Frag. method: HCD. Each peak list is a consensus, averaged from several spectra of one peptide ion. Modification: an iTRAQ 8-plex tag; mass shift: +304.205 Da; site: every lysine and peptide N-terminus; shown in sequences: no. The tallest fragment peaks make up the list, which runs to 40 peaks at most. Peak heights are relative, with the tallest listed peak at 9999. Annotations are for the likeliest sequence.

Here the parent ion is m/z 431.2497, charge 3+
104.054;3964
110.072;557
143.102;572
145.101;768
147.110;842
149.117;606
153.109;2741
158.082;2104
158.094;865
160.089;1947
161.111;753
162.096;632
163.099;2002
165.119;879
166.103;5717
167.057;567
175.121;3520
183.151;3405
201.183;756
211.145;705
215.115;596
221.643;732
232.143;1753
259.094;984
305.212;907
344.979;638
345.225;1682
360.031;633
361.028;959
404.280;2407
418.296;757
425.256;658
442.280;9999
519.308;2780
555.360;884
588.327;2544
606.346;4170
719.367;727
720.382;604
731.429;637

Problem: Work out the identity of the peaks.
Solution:
mz,ion
175.121,y_1 +R
232.143,y_2 +G
345.225,y_3 +I
442.280,y_4 +P
221.643,y_4++
555.360,y_5 +I
404.280,b_1 +V
519.308,b_2 +D
606.346,b_3 +S
158.094,y_1-NH3
215.115,y_2-NH3
588.327,b_3-H2O
719.367,b_4-H2O
425.256,prec-H2O+++
183.151,int. IP-CO
211.145,int. IP
104.054,imm. M
305.212,intact tag
720.382,b_4-H2O isotope

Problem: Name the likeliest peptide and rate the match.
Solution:
- VDSMIPIGR, 0.99